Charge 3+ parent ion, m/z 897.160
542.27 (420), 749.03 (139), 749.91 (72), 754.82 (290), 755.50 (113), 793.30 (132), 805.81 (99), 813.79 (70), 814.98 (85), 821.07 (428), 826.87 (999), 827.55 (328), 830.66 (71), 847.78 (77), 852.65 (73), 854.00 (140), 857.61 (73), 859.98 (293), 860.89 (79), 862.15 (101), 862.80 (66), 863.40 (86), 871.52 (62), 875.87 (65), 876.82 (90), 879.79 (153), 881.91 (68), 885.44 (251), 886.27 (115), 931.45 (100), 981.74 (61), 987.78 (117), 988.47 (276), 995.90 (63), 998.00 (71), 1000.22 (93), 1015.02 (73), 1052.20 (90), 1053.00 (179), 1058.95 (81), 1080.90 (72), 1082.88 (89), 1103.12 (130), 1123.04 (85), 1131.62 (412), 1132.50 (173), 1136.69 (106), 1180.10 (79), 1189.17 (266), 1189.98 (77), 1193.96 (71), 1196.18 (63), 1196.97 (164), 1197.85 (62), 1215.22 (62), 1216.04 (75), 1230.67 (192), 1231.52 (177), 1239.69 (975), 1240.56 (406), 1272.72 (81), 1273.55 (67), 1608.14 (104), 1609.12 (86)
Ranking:
1. IVTDGTENHLILWDLRPLALTGNK	90%
Modifications: none
Intensity explained: 21%
Cleavages seen: 7 of 23
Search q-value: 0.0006
Peak assignments: 542.27: y10^2, 749.03: y13^2, 805.81: y14^2, 826.87: y22^3, 862.15: y15^2, 987.78: y17^2 or b17^2, 1052.20: y18^2, 1082.88: y10, 1215.22: b22^2

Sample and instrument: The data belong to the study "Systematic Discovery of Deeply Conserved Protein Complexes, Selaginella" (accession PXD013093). The sample analysed here came from Selaginella moellendorffii. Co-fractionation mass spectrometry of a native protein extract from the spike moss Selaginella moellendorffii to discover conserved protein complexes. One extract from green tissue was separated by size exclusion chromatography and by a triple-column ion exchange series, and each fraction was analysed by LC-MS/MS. Sample conditions: run type: fraction series; material: green tissue; extract: native protein extract, size exclusion chromatography; fraction: SEC fraction 23. The sample was digested using trypsin. The measurements were made on Orbitrap Fusion Lumos. MS2 resolution: low (0.5 m/z tolerance).